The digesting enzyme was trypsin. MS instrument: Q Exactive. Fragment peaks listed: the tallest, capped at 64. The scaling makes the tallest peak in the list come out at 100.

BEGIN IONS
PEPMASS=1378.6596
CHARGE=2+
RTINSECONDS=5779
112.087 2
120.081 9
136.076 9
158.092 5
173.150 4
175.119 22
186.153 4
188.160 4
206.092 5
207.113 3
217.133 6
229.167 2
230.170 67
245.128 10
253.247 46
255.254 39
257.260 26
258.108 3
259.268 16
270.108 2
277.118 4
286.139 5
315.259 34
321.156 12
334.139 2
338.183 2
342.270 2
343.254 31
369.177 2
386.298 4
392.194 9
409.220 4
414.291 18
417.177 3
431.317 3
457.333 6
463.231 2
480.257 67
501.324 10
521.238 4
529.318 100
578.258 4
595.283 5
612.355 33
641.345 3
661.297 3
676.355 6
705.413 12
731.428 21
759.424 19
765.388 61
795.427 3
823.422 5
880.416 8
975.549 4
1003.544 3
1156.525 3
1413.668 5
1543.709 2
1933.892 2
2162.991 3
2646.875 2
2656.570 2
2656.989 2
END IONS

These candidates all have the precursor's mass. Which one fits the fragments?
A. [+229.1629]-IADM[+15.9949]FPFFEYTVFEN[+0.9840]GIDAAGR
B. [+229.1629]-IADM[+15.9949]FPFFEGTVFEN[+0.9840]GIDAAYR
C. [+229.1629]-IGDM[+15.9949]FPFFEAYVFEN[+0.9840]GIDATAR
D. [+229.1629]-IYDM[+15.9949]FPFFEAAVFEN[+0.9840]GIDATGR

Candidate B.

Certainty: secure
Peaks accounted for:
b3	529.318
tag ion	230.170
y4	480.257
y7	765.388
a1	315.259
b4-64	612.355
b1	343.254
y1	175.119
b5-64	759.424
b2	414.291
y2-17	321.156
a3	501.324
int. FP	245.128
imm(Y)	136.076
imm(F)	120.081
y3-17	392.194
y8	880.416
b4	676.355
int. FP-28	217.133
b5	823.422
int. N[+0.9840]GI	286.139
y13	1413.668
y5	595.283
y1-17	158.092
a2	386.298
int. FE	277.118
y3	409.220
int. PFFE	521.238
y5-17	578.258
b7-64	1003.544
y10	1156.525
a5	795.427
int. DAA	258.108
y2	338.183
imm(R-17)	112.087
y17	1933.892
y4-17	463.231
int. FEG	334.139